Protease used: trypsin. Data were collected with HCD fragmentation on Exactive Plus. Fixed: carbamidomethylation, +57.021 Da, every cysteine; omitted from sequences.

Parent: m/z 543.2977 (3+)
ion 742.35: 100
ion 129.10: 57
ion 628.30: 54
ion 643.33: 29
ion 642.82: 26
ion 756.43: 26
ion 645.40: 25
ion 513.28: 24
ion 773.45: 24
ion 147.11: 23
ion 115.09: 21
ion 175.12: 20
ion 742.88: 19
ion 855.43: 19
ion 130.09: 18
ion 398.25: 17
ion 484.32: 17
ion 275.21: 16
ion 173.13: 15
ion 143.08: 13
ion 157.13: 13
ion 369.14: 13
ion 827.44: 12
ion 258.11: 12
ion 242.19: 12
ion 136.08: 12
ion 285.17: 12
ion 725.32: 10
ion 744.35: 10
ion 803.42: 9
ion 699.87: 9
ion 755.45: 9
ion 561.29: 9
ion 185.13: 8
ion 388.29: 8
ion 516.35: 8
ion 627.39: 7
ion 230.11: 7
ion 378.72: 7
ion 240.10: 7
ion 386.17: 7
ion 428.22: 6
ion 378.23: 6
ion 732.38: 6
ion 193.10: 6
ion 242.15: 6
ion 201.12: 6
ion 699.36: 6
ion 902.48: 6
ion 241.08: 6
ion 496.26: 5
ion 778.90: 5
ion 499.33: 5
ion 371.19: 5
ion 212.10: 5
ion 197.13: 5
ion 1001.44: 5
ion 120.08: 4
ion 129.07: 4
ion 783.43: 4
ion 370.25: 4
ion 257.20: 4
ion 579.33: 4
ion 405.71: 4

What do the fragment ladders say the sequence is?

A neutral mass of 1626.871 Da follows from the precursor at m/z 543.2977 with charge 3+.

The y-ion series, read from the C-terminus, with a start of 19.018 (water plus a proton):
y1 147.11: +128.09 = K
y2 275.21: +128.10 = K
y3 388.29: +113.08 = L/I
y4 516.35: +128.06 = Q
y5 645.40: +129.05 = E
y6 773.45: +128.05 = Q
Last y ion to whole peptide (MH+): 854.43 = a stretch that the mass alone does not identify

b ladder from the N-terminus, baseline proton = 1.007:
b2 285.17: +284.16 = possibly Q + R (order not shown)
b3 398.25: +113.08 = L/I
b4 513.28: +115.03 = D
b5 628.30: +115.02 = D
b6 742.35: +114.05 = N
b7 855.43: +113.08 = L/I

Reading, N- to C-terminus: {284.16}LDDNLQEQLKK (unresolved stretches are given as masses). Each L may be isoleucine.

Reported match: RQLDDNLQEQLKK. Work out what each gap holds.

- RQ: calculated 284.160, observed 284.16
Peptide mass: 1626.869 Da (calculated).

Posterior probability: 0.99
Ion assignments: 742.35 -> b6; 129.10 -> y1-H2O; 628.30 -> b5; 756.43 -> y6-NH3; 645.40 -> y5; 513.28 -> b4; 773.45 -> y6; 147.11 -> y1; 855.43 -> b7; 130.09 -> y1-NH3; 398.25 -> b3; 275.21 -> y2; 827.44 -> a7; 258.11 -> int(QE); 242.19 -> int(LK); 285.17 -> b2; 725.32 -> b6-NH3; 755.45 -> y6-H2O; 388.29 -> y3; 516.35 -> y4; 627.39 -> y5-H2O; 230.11 -> int(QE-CO); 240.10 -> int(QE-H2O); 386.17 -> int(QEQ); 428.22 -> b7++; 378.23 -> y6-H2O++; 732.38 -> b12-H2O++; 242.15 -> int(QL); 496.26 -> b4-NH3; 499.33 -> y4-NH3; 371.19 -> int(LQE); 370.25 -> a3; 257.20 -> y2-H2O